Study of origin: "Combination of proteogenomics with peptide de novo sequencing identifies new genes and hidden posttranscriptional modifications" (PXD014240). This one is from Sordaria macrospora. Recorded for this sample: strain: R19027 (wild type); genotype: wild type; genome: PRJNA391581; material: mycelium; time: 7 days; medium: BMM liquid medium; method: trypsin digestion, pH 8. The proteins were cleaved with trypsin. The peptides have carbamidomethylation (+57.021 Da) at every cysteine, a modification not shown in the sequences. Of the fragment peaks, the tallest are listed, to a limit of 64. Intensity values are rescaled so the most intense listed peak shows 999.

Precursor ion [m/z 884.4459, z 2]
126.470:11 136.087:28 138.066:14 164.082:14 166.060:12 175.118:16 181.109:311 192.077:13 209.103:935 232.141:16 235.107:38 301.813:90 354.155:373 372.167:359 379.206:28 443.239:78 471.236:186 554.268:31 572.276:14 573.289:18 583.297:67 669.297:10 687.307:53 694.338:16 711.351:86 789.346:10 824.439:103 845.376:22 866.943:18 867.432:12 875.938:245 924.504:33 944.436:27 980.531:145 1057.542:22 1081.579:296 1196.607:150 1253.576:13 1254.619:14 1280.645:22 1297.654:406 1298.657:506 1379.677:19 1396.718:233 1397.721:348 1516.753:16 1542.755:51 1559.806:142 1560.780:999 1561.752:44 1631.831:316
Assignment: HAYVTDTGVIQGFFGR
Confidence: 0.99
Alternatives: none
PTMs: none
Formula: C81H118N22O23
Theoretical neutral mass: 1766.8740 Da
Mass error: +1.8 ppm
Share of listed intensity explained: 76%
Backbone bonds with an ion: 13 of 15
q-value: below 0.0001
Source protein: SMP-30/Gluconolactonase/LRE-like region domain-containing protein (SMACR_06848, A0A8S8ZPJ0)
Residues: 283-298
Measured neutral mass: 1766.877 Da
Residues the ladder does not order: H1-A2, G12-F13
Fragment ions:
175.118,y1
232.141,y2
379.206,y3
583.297,y5
711.351,y6
824.439,y7
980.531,y9
1081.579,y10
1196.607,y11
1297.654,y12
1396.718,y13
1559.806,y14
209.103,b2
372.167,b3
471.236,b4
572.276,b5
687.307,b6
845.376,b8
944.436,b9
1057.542,b10
694.338,y6-17
1379.677,y13-17
1542.755,y14-17
354.155,b3-18
554.268,b5-18
669.297,b6-18
181.109,a2
443.239,a4
875.938,p-17^2
235.107,internal AY
1298.657,y12 isotope
1397.721,y13 isotope